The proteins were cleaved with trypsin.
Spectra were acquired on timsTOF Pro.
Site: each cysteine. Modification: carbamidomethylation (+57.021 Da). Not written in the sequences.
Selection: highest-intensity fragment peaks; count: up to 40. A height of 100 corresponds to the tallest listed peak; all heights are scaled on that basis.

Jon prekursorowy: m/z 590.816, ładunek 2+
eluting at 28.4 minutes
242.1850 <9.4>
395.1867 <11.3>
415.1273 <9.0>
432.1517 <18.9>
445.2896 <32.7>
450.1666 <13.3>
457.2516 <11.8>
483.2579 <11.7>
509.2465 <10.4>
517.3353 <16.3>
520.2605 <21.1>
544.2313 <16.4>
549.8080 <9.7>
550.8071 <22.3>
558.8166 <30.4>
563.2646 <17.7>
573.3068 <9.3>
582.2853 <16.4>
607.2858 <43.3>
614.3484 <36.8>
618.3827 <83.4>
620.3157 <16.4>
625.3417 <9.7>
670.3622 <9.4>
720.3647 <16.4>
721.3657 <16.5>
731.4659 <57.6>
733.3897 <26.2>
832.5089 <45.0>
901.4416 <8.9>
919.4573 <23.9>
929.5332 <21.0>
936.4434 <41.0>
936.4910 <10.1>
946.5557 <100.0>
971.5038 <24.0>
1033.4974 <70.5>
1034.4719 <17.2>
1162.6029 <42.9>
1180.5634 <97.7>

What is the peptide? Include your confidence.
SM[+15.9949]NTLTASVIK, secure, 99%

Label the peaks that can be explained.
  242.1850 y2-H2O
  432.1517 b4-H2O
  450.1666 b4
  517.3353 y5
  558.8166 precursor-CH4SO++
  618.3827 y6
  731.4659 y7
  832.5089 y8
  929.5332 y9-NH3
  946.5557 y9

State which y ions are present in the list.
y5, y6, y7, y8 and y9.

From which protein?
Multifunctional fatty acid oxidation complex subunit alpha FadJ (CCNA_00074, A0A0H3C4F3), residues 24 to 34.